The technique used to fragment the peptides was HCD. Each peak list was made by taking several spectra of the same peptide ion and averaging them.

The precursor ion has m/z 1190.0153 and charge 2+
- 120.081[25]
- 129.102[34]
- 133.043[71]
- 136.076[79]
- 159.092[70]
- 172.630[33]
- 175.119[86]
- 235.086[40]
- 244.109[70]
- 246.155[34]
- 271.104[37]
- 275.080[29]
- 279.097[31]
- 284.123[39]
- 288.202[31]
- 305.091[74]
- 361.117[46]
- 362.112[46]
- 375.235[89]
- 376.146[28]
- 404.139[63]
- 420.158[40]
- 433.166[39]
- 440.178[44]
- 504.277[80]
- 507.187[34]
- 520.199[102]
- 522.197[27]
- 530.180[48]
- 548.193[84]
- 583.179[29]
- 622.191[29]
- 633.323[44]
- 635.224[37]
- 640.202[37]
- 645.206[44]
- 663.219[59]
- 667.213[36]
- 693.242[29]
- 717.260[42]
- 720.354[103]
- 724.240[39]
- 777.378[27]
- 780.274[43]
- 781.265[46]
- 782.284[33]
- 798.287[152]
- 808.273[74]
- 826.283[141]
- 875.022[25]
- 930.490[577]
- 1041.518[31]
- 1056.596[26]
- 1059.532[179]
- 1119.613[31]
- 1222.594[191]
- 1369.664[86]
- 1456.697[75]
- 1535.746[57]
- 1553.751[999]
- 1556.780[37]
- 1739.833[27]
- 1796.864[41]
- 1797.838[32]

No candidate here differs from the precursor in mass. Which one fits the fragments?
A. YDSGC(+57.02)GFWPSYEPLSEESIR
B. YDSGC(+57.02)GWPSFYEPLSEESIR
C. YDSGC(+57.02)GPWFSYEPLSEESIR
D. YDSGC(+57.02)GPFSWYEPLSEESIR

B, YDSGC(+57.02)GWPSFYEPLSEESIR.

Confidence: 0.99
Identified fragments:
| m/z | ion |
|---|---|
| 1553.751 | y_13 |
| 930.490 | y_8 |
| 1222.594 | y_10 |
| 1059.532 | y_9 |
| 798.287 | a_7 |
| 826.283 | b_7 |
| 720.354 | y_6 |
| 375.235 | y_3 |
| 175.119 | y_1 |
| 1369.664 | y_11 |
| 504.277 | y_4 |
| 136.076 | Imm-Y |
| 1456.697 | y_12 |
| 305.091 | internal-SGC(+57.02) |
| 808.273 | b_7-H2O |
| 133.043 | Imm-C(cam) |
| 244.109 | internal-GW |
| 159.092 | Imm-W |
| 404.139 | internal-C(+57.02)GW |
| 1535.746 | y_13-H2O |
| 362.112 | internal-SGC(+57.02)G |
| 633.323 | y_5 |
| 440.178 | internal-FYE |
| 1796.864 | y_15 |
| 640.202 | b_6 |
| 1797.838 | y_15 iso1 |
| 279.097 | b_2 |
| 288.202 | y_2 |
| 1041.518 | y_9-H2O |
| 275.080 | internal-GC(+57.02)G |
| 583.179 | b_5 |
| 622.191 | b_6-H2O |
| 1739.833 | y_14 |
| 777.378 | y_13²⁺ |
| 120.081 | Imm-F |